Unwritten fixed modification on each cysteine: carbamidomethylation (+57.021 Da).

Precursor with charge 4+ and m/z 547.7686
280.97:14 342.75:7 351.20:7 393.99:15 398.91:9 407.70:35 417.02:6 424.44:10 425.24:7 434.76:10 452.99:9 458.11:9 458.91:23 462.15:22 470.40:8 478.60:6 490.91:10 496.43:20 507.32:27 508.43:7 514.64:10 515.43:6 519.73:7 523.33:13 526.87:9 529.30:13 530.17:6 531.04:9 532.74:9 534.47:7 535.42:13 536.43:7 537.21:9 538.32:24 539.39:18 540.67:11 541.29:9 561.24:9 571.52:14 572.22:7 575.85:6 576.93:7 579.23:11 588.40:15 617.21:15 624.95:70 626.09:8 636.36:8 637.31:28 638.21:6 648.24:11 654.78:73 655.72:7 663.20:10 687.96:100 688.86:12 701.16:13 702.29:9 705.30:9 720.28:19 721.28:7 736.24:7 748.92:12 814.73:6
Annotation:
- 507.32: y9^2+
- 637.31: y11^2+
- 687.96: y12^2+
- 351.20: b6^2+
- 407.70: b7^2+
- 588.40: b10^2+
- 537.21: b5-NH3 or y4-NH3
First choice: REGPNFITMEGTVSDHIER (90%)
Monoisotopic mass: 2187.0379 Da
Matched intensity: 23%
Bond coverage: 4 of 18

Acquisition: Proteolytic enzyme: trypsin. MS2 fragmentation method: CID. Expect fragment mass errors of up to 0.5 m/z.